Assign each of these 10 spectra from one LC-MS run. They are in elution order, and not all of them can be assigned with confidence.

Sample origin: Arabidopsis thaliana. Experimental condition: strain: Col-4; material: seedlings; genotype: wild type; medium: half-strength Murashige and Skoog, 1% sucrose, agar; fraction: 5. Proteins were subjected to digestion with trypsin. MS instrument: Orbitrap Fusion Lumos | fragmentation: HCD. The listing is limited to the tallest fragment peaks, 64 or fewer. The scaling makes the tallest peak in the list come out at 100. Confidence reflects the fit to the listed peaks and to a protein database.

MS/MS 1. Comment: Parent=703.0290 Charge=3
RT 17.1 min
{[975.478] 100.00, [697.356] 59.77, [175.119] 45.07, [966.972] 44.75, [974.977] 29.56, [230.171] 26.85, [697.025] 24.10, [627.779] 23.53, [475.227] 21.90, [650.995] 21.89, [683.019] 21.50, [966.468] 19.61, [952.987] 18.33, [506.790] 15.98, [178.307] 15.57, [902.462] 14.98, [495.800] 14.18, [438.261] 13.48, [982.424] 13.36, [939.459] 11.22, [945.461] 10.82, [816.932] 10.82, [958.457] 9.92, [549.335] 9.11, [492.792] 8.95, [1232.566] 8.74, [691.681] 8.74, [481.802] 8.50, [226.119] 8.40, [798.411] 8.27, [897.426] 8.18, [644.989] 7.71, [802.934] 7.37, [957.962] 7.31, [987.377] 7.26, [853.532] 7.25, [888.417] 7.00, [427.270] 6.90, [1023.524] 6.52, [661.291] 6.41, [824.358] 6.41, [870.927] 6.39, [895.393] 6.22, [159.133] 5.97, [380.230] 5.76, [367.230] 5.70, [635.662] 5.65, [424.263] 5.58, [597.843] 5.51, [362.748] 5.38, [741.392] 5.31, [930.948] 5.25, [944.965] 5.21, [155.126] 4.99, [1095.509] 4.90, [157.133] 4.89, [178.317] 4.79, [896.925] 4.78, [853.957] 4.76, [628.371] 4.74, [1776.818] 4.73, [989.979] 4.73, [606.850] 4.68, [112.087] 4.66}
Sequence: (tmt)-HK(tmt)EHISAYGEGNER plus a sodium ion in place of a proton (+21.982 Da), site not determined (90%)
Peak labels:
175.119	y1
475.227	y4
661.291	y6
824.358	y7
895.393	y8
982.424	y9
1095.509	y10
1232.566	y11
870.927	y13²⁺
367.230	b1
362.748	b2²⁺
438.261	b3²⁺
506.790	b4²⁺
606.850	b6²⁺
816.932	b10²⁺
902.462	b12²⁺
597.843	b6-H2O²⁺
697.025	p-H2O³⁺
697.356	p-NH3³⁺
112.087	imm(R-NH3)
230.171	intact tag

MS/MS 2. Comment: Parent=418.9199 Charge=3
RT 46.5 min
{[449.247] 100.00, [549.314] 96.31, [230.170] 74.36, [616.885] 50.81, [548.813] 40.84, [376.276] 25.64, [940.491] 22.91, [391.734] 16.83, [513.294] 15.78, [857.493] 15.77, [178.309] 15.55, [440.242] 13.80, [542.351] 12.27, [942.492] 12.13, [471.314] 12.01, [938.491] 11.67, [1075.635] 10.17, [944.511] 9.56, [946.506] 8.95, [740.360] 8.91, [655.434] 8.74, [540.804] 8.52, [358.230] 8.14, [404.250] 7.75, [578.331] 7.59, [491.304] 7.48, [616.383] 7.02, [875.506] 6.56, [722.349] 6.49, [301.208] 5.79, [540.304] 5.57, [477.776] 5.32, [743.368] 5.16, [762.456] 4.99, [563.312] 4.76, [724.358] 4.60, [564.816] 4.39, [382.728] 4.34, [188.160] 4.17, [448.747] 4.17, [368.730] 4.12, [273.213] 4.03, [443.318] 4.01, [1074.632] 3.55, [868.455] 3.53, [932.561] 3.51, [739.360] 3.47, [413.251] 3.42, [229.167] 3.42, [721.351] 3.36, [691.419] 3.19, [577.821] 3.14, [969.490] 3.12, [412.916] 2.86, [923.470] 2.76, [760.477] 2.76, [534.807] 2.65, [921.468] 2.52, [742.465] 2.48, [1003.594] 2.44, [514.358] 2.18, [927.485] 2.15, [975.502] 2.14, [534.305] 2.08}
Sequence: (tmt)-AGIALSDK(tmt) plus a sodium ion in place of a proton (+21.982 Da), site not determined (40%)
Peak labels:
376.276	y1
477.776	y7²⁺
301.208	b1
358.230	b2
471.314	b3
542.351	b4
655.434	b5
742.465	b6
273.213	a1
443.318	a3
514.358	a4
412.916	p-H2O³⁺
230.170	intact tag
413.251	p-H2O³⁺ isotope

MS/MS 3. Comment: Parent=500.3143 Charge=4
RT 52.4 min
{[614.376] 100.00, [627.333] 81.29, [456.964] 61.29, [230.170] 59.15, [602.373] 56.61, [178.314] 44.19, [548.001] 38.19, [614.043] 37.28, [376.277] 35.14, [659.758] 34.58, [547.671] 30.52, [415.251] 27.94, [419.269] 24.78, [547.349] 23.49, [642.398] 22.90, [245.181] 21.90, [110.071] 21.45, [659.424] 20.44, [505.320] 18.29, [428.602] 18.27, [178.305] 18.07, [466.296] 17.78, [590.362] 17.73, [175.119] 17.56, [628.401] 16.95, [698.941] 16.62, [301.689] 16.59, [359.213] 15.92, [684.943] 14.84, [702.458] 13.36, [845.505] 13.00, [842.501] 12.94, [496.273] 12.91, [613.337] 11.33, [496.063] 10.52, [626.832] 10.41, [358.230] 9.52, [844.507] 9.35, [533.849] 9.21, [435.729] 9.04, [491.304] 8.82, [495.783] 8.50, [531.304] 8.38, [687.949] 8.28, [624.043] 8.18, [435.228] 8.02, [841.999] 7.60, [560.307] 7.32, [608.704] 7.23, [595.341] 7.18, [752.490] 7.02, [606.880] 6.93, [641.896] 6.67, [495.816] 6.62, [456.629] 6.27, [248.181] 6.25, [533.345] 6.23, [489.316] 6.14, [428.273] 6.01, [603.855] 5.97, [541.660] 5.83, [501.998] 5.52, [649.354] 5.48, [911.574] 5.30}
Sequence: no confident match

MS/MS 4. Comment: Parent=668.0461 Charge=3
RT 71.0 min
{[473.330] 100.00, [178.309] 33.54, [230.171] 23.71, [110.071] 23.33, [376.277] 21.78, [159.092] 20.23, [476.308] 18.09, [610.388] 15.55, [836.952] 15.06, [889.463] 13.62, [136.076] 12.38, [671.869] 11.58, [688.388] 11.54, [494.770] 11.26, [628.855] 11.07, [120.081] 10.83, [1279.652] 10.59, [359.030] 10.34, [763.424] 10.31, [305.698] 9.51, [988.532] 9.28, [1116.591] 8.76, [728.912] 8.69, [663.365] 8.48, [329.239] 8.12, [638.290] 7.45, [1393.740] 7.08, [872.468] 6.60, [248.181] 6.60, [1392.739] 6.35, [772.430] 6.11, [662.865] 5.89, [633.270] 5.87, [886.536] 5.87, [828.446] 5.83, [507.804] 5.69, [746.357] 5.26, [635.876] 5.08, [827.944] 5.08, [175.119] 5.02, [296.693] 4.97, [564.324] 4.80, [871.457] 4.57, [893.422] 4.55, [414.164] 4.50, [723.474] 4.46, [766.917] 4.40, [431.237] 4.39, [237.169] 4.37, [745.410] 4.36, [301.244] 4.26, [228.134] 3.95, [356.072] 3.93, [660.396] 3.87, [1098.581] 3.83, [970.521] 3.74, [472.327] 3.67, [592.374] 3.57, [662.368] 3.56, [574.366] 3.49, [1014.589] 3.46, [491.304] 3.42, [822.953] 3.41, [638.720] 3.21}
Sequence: (tmt)-VFP(ox)NGEVQYLHPK(tmt) (70%)
Peak labels:
376.277	y1
473.330	y2
237.169	y2²⁺
610.388	y3
305.698	y3²⁺
723.474	y4
886.536	y5
1014.589	y6
507.804	y6²⁺
329.239	b1
476.308	b2
889.463	b6
988.532	b7
1116.591	b8
1279.652	b9
1392.739	b10
592.374	y3-H2O
828.446	y12-H2O²⁺
871.457	b6-H2O
970.521	b7-H2O
1098.581	b8-H2O
301.244	a1
662.368	p-NH3³⁺
228.134	int(VQ)
414.164	int(P(ox)NGE)
110.071	imm(H)
120.081	imm(F)
136.076	imm(Y)
230.171	intact tag
1393.740	b10 isotope

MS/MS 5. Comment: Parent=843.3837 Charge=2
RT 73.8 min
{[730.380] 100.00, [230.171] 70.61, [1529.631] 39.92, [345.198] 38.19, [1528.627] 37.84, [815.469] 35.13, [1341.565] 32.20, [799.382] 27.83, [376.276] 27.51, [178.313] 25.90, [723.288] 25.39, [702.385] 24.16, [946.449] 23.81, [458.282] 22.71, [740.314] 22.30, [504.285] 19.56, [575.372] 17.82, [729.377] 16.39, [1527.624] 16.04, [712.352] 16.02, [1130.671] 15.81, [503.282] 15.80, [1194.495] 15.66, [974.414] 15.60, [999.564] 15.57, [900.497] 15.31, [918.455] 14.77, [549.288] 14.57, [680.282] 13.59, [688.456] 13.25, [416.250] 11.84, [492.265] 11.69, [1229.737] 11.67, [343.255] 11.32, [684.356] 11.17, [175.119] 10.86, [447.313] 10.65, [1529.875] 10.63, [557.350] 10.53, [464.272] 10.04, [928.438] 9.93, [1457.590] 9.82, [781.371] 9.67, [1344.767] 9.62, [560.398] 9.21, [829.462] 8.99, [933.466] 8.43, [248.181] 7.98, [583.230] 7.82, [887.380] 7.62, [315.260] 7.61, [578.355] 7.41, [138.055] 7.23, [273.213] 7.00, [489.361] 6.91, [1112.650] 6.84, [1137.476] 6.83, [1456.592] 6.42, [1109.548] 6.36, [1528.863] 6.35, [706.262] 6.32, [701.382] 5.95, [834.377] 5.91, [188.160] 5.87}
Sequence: (tmt)-DFGYSFPC(cam)D(-h2o)GPGR (85%)
Peak labels:
175.119	y1
740.314	y7
887.380	y8
974.414	y9
1137.476	y10
1194.495	y11
1341.565	y12
345.198	b1
492.265	b2
549.288	b3
712.352	b4
799.382	b5
946.449	b6
723.288	y7-NH3
781.371	b5-H2O
928.438	b6-H2O
464.272	a2
684.356	a4
918.455	a6
834.377	p-H2O²⁺
230.171	intact tag

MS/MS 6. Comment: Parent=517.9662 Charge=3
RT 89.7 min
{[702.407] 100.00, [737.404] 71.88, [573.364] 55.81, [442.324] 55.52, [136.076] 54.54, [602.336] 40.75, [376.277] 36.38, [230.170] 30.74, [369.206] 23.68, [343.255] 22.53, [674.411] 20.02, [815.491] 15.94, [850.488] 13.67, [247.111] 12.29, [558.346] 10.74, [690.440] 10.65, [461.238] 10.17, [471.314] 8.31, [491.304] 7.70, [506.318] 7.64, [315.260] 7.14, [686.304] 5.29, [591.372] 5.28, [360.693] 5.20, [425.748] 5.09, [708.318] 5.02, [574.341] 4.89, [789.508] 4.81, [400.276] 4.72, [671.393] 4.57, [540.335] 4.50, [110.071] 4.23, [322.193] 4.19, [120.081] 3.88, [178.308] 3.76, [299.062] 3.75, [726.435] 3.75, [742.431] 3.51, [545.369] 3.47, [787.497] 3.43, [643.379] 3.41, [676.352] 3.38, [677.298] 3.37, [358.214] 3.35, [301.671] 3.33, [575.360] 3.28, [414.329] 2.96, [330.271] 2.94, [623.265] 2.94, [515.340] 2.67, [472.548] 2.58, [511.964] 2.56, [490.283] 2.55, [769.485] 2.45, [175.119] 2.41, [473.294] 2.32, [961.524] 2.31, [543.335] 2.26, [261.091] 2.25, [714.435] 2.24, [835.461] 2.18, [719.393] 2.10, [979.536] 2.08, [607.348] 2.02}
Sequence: (tmt)-IVMELYT(-h2o)DK(tmt) (85%); else (tmt)-IVMELYTD(-h2o)K(tmt) (5%)
Peak labels under the best match:
376.277	y1
491.304	y2
574.341	y3
737.404	y4
369.206	y4²⁺
850.488	y5
425.748	y5²⁺
979.536	y6
343.255	b1
442.324	b2
573.364	b3
702.407	b4
815.491	b5
473.294	y2-H2O
719.393	y4-H2O
360.693	y4-NH3²⁺
961.524	y6-H2O
315.260	a1
414.329	a2
545.369	a3
674.411	a4
787.497	a5
511.964	p-H2O³⁺
261.091	int(ME)
136.076	imm(Y)
230.170	intact tag

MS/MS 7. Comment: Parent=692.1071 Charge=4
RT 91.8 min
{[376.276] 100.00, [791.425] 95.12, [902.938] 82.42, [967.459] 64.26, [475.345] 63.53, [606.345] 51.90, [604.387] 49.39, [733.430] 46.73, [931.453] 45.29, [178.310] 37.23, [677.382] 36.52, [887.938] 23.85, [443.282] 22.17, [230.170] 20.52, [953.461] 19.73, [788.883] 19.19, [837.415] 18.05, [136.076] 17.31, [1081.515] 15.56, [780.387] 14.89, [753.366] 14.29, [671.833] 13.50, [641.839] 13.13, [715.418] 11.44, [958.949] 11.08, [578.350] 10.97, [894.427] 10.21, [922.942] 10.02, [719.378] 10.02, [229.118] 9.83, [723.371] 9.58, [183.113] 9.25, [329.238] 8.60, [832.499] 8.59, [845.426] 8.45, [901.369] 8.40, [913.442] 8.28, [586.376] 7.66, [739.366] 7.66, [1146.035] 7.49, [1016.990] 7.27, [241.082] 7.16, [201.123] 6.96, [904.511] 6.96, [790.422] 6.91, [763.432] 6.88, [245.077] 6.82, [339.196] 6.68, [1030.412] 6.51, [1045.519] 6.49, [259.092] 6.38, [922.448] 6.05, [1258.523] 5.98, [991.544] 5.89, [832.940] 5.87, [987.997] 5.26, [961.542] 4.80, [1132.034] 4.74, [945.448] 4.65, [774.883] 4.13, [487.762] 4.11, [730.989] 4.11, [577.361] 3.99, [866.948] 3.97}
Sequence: (tmt)-VNYANISTNNYALDEVEEVK(tmt) and a sodium ion in place of a proton (+21.982 Da), position not fixed by the fragments (90%)
Peak labels:
376.276	y1
475.345	y2
604.387	y3
733.430	y4
832.499	y5
961.542	y6
641.839	y9²⁺
723.371	y10²⁺
780.387	y11²⁺
837.415	y12²⁺
887.938	y13²⁺
931.453	y14²⁺
987.997	y15²⁺
329.238	b1
443.282	b2
606.345	b3
677.382	b4
791.425	b5
904.511	b6
991.544	b7
586.376	y3-H2O
715.418	y4-H2O
1081.515	y7-NH3
922.448	y14-H2O²⁺
922.942	y14-NH3²⁺
578.350	a3
763.432	a5
183.113	int(IS-H2O)
201.123	int(IS)
229.118	int(EV)
241.082	int(EE-H2O)
259.092	int(EE)
136.076	imm(Y)
230.170	intact tag

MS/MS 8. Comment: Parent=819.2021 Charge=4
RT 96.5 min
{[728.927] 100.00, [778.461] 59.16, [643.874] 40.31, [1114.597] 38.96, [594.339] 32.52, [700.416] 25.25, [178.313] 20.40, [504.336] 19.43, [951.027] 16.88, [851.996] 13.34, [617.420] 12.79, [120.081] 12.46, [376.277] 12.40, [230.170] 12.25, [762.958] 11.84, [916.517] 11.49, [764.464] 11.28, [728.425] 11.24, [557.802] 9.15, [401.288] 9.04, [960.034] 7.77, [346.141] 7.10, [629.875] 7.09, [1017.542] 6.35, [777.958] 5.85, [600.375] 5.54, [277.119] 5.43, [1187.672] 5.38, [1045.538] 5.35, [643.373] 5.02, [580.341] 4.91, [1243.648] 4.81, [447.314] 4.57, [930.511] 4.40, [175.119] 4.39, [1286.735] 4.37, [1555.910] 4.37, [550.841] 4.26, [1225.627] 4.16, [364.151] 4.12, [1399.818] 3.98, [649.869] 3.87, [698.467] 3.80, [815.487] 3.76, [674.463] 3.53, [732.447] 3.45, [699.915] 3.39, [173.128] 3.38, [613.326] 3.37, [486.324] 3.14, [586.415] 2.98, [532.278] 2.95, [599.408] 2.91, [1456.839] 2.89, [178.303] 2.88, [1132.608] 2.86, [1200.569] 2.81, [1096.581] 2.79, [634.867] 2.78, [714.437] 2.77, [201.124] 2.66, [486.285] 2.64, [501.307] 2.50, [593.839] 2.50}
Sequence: (tmt)-SK(tmt)PETGEVIGVFESLQPSDT(-h2o)DLGAK(tmt) (35%); else (tmt)-SK(tmt)PETGEVIGVFESLQPSDTD(-h2o)LGAK(tmt) (25%); else (tmt)-SK(tmt)PETGEVIGVFESLQPSD(-h2o)TDLGAK(tmt) (25%)
Peak labels under the best match:
376.277	y1
447.314	y2
504.336	y3
617.420	y4
732.447	y5
815.487	y6
930.511	y7
1017.542	y8
1114.597	y9
557.802	y9²⁺
674.463	b2
501.307	b5²⁺
1187.672	b7
594.339	b7²⁺
1286.735	b8
643.874	b8²⁺
1399.818	b9
700.416	b9²⁺
1456.839	b10
728.927	b10²⁺
1555.910	b11
778.461	b11²⁺
851.996	b12²⁺
916.517	b13²⁺
960.034	b14²⁺
486.324	y3-H2O
599.408	y4-H2O
714.437	y5-H2O
1096.581	y9-H2O
1225.627	y10-NH3
634.867	b8-H2O²⁺
951.027	b14-H2O²⁺
173.128	int(SL-CO)
201.124	int(SL)
277.119	int(FE)
346.141	int(FES-H2O)
364.151	int(FES)
120.081	imm(F)
230.170	intact tag

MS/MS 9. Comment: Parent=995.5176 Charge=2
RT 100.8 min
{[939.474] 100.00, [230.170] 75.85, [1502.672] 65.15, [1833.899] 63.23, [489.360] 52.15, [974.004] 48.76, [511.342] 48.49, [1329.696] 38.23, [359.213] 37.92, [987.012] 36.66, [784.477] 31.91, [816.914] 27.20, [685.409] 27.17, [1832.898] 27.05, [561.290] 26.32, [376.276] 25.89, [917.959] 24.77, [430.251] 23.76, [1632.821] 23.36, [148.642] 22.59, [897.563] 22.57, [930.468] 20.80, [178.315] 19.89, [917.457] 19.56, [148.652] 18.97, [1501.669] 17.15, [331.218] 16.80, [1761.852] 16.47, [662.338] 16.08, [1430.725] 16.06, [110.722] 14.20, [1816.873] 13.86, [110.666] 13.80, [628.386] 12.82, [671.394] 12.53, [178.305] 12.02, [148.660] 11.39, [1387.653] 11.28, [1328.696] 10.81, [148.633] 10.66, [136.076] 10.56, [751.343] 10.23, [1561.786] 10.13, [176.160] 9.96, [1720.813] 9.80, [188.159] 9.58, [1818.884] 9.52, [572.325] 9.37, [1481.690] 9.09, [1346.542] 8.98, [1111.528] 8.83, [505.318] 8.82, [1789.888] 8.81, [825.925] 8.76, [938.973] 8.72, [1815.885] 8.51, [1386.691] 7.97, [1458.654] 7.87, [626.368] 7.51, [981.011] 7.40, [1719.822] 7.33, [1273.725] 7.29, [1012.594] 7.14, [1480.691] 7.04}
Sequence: (tmt)-EAMTPLSEFEDK(tmt)L + a sodium ion in place of a proton (+21.982 Da) (site open) (90%)
Peak labels:
489.360	y2
626.368	y3
1328.696	y9
359.213	b1
430.251	b2
561.290	b3
662.338	b4
1501.669	b11
331.218	a1
230.170	intact tag

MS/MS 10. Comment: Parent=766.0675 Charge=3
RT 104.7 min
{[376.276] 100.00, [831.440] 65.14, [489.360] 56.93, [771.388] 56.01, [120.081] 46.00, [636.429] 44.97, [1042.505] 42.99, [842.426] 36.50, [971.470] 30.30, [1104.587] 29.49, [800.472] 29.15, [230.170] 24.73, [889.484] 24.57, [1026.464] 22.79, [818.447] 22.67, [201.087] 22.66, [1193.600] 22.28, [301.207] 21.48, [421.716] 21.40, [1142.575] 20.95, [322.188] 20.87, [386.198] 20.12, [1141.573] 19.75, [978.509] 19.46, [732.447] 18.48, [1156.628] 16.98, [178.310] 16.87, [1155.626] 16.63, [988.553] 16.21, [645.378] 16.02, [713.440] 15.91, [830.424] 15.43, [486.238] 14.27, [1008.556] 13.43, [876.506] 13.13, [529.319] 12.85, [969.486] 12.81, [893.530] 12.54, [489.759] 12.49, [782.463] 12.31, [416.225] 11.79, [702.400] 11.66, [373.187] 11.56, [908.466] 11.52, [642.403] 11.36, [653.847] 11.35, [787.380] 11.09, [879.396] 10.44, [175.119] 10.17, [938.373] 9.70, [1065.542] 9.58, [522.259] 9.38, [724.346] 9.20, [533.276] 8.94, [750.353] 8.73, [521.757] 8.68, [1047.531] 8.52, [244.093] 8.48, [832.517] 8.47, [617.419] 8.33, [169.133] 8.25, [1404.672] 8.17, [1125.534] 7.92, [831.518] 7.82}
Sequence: (tmt)-APD(-h2o)FEAEAVFDQEFIK(tmt) (70%); else (tmt)-APDFE(-h2o)AEAVFDQEFIK(tmt) (15%)
Peak labels under the best match:
376.276	y1
489.360	y2
636.429	y3
893.530	y5
1008.556	y6
1155.626	y7
301.207	b1
771.388	b5
842.426	b6
971.470	b7
1042.505	b8
1141.573	b9
876.506	y5-NH3
120.081	imm(F)
230.170	intact tag
1142.575	b9 isotope
1156.628	y7 isotope